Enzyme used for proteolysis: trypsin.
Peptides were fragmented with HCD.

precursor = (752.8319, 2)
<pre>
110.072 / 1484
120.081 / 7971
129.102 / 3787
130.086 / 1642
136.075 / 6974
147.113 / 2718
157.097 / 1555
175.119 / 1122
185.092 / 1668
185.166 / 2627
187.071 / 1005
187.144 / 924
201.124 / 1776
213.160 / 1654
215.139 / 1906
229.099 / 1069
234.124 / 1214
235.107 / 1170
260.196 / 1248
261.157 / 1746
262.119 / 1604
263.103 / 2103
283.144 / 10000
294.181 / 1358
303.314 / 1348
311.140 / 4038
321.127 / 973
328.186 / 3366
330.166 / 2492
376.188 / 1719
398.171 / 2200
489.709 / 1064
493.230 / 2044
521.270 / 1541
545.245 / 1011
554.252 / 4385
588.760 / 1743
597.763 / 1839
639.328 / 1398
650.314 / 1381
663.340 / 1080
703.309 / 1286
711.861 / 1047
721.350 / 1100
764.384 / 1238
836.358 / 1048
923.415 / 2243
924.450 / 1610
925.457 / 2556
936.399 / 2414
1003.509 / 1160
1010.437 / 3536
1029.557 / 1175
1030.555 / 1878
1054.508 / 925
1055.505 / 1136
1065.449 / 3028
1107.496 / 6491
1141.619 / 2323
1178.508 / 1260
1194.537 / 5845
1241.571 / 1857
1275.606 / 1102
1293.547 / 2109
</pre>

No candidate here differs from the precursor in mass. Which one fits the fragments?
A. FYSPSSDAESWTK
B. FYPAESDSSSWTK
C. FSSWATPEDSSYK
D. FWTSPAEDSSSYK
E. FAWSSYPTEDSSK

The answer is A. b and y ions with a match: 12 for A, 5 for B, 2 for C, 1 for D and 1 for E.

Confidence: confident, 99%
Peaks accounted for: 120.081 (imm. F), 129.102 (y1-18), 130.086 (y1-17), 136.075 (imm. Y), 147.113 (y1), 157.097 (int(SP-28)), 185.092 (int(SP)), 187.071 (int(DA)), 283.144 (a2), 311.140 (b2), 398.171 (b3), 521.270 (y4), 545.245 (y10-18^2+), 554.252 (y10^2+), 588.760 (y11-18^2+), 597.763 (y11^2+), 650.314 (y5), 721.350 (y6), 923.415 (y8), 1010.437 (y9), 1107.496 (y10), 1194.537 (y11)